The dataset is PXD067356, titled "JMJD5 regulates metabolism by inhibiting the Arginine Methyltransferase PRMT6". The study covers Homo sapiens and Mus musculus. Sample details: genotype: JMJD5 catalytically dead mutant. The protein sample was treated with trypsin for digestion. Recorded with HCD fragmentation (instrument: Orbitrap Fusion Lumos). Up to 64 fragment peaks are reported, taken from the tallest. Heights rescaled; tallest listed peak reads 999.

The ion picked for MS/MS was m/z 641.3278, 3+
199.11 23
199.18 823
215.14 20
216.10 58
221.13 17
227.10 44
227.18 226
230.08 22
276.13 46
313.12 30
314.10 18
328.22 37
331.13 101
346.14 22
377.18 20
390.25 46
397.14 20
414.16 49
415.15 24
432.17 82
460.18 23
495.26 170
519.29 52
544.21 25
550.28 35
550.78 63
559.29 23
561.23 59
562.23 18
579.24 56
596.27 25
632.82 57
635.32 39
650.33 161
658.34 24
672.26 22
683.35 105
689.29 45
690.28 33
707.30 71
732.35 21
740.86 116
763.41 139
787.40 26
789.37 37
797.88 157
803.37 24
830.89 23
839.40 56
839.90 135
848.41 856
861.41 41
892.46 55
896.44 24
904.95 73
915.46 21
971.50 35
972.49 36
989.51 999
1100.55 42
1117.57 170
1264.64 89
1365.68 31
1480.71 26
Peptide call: LITNDTFQPEIMERSK (firm, 99%)
Modifications: none | Precursor error: +0.0 ppm | Species: Homo sapiens | Neutral mass: 1920.962 Da
Peak assignments: int. PE-CO (199.11), a2 (199.18), int. IT (215.14), int. TN (216.10), int. PE (227.10), b2 (227.18), int. ND (230.08), int. FQ (276.13), int. TND-H2O (313.12), b3 (328.22), int. TND (331.13), int. TFQ (377.18), y3 (390.25), int. TNDT (432.17), y8²⁺ (495.26), y4 (519.29), y9-H2O²⁺ (550.28), y9-NH3²⁺ (550.78), y9²⁺ (559.29), y10²⁺ (632.82), parent-H2O³⁺ (635.32), y5 (650.33), b6 (658.34), y11²⁺ (683.35), y12-NH3²⁺ (732.35), y12²⁺ (740.86), y6 (763.41), b7-H2O (787.40), y13-NH3²⁺ (789.37), y13²⁺ (797.88), y14-H2O²⁺ (839.40), y14-NH3²⁺ (839.90), y14²⁺ (848.41), y7 (892.46), y15-NH3²⁺ (896.44), y15²⁺ (904.95), b8-H2O (915.46), y8-H2O (971.50), y8-NH3 (972.49), y8 (989.51), y9-NH3 (1100.55), y9 (1117.57), y10 (1264.64), y11 (1365.68), y12 (1480.71)